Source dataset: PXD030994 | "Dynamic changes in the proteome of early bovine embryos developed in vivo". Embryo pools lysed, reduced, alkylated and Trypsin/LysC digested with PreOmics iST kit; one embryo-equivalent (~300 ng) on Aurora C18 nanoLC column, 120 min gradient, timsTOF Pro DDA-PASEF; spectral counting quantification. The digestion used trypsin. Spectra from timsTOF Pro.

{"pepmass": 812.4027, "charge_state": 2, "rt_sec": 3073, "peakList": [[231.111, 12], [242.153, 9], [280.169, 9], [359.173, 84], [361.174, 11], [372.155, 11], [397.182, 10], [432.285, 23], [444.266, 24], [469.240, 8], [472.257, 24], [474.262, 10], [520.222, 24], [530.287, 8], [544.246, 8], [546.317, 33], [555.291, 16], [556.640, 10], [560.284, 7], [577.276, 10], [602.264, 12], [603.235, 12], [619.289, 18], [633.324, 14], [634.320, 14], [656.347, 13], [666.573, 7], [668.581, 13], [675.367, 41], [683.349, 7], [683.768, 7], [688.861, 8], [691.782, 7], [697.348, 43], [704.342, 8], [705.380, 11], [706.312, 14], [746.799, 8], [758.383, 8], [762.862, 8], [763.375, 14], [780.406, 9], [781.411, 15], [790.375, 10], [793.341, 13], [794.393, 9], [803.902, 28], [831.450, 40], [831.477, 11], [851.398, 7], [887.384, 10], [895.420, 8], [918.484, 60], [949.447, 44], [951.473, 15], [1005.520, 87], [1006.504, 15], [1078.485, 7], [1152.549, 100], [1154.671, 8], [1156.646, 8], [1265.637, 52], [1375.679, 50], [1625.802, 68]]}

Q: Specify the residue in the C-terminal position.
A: That is lysine (K).

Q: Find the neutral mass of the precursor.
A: 1622.791 Da [(m/z − 1.00728) × 2].

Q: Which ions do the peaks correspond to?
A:
432.285  y4
546.317  y5
675.367  y6
831.450  y8
918.484  y9
1005.520  y10
1152.549  y11
1265.637  y12
633.324  y12(2+)
697.348  y13(2+)
762.862  y14(2+)
231.111  b2
359.173  b3
472.257  b4
619.289  b5
706.312  b6
793.341  b7
949.447  b9
1078.485  b10
1375.679  y13-18
555.291  b5-64
602.264  b5-17
780.406  p-64(2+)
803.902  p-17(2+)
520.222  MQLM(ox) internal

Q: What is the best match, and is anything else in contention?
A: {"VMQLM(ox)SSGVENALTK": 0.99}

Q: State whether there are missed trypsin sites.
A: No missed sites.